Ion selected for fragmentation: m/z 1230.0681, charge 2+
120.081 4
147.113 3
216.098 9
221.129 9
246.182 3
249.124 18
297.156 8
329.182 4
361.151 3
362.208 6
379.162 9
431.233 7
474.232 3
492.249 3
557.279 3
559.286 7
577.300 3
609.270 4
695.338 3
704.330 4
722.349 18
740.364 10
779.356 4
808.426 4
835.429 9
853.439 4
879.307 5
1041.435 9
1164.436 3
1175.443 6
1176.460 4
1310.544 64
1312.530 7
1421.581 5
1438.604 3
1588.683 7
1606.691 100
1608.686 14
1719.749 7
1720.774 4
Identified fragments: 147.113 y1, 246.182 y2, 779.356 y7, 1041.435 y9, 1310.544 y12, 1438.604 y13, 1606.691 y15, 249.124 b2, 362.208 b3, 577.300 b5, 740.364 b6, 853.439 b7, 1421.581 y13-NH3, 1588.683 y15-H2O, 431.233 b4-H2O, 559.286 b5-H2O, 722.349 b6-H2O, 835.429 b7-H2O, 221.129 a2, 216.098 internal-SQ, 297.156 internal-PAQ, 329.182 internal-LSQ, 361.151 internal-SQY-H2O, 379.162 internal-SQY, 492.249 internal-LSQY, 120.081 F immonium
Possible peptides: {"TFLSQYLPAQPGDMMTMDGEVK": 0.99}
Modified residues: none
Elemental formula: C107H167N25O35S3
Calculated monoisotopic mass: 2458.1219 Da
Bonds covered: 11 of 21
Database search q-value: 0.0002
From protein: tRNA-specific 2-thiouridylase MnmA (mnmA, O35020)
Location: 209-230
Protein's organism: Bacillus subtilis
Precursor neutral mass: 2458.122 Da
Order taken from the database: T1-F2, S4-Q5, P8-A9, P11-D13, T16-E20

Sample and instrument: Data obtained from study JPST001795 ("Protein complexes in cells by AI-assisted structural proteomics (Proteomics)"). Species sampled: Bacillus subtilis subsp. subtilis str. 168. Experimental condition: strain: 168. Proteolysis was carried out with trypsin. Tandem mass spectra were obtained on Q Exactive.